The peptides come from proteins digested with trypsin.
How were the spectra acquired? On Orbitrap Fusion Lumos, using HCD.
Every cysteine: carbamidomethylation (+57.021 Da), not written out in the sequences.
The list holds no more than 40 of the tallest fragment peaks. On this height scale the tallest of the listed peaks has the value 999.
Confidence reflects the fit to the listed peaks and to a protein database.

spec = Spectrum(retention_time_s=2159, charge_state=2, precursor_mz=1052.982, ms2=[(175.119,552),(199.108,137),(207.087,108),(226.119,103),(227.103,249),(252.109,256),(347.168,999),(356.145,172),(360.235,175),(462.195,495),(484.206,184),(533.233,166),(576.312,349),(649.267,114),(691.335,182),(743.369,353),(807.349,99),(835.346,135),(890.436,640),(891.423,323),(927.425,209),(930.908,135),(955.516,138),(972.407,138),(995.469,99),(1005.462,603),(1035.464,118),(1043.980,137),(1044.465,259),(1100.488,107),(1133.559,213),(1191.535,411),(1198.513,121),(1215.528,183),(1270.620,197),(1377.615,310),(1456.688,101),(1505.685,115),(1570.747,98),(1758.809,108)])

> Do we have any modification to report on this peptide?
Yes, the peptide is modified: deamidation on N15.

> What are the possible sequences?
#1 HNGPENWHKDFPIAN(+0.98)GDR (firm, 99%)

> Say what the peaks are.
y1	175.119
internal PE-CO	199.108
internal PE	227.103
b2	252.109
y3	347.168
y4	462.195
y5	533.233
b6	649.267
y7	743.369
a7	807.349
b7	835.346
y8	890.436
y16++	927.425
b8	972.407
y9	1005.462
precursor-H2O++	1043.980
precursor-NH3++	1044.465
y10	1133.559
b10-NH3	1198.513
b10	1215.528
y11	1270.620
y12	1456.688
y13	1570.747
b15	1758.809

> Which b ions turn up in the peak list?
b2, b6, b7, b8, b10 and b15.

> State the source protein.
Carbonic anhydrase 2 (Ca2, P00920), residues 10 to 27; the same sequence is also encoded elsewhere (other genes: 1).

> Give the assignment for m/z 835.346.
You are looking at b7 at m/z 835.346, which corresponds to the first 7 residues (HNGPENW), charge 1+.

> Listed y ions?
y1, y3, y4, y5, y7, y8, y9, y10, y11, y12, y13 and y16.